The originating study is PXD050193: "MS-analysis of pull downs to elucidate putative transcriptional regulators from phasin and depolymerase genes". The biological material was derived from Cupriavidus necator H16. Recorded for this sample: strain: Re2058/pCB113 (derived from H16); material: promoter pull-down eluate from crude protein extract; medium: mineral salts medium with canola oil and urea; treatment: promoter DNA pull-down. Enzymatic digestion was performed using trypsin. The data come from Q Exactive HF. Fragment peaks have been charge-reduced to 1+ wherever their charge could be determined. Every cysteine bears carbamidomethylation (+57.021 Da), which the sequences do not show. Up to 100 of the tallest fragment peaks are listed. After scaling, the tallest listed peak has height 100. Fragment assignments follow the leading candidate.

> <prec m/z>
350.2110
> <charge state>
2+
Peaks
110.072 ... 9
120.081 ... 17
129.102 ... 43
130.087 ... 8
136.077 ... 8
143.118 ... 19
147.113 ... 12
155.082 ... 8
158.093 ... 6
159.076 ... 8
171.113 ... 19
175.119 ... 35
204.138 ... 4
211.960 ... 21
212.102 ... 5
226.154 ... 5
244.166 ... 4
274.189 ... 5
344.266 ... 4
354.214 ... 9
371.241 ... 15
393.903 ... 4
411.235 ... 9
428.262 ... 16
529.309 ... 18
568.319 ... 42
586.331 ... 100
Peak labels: 175.119 y1 +R; 274.189 y2 +V; 371.241 y3 +P; 428.262 y4 +G; 529.309 y5 +T; 586.331 y6 +G; 171.113 b2 +IG; 158.093 y1-NH3; 354.214 y3-NH3; 411.235 y4-NH3; 568.319 y6-H2O; 143.118 a2; 244.166 a3; 155.082 GP internal; 159.076 GT internal
Top hit: IGTGPVR
Estimated confidence: 0.99
Chemical formula: C30H54N10O9; Error: -0.1 ppm; Share of listed intensity explained: 69%; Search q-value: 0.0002; Source protein: Phosphoenolpyruvate synthase (ppsA, Q0KA33); Observed mass: 698.407 Da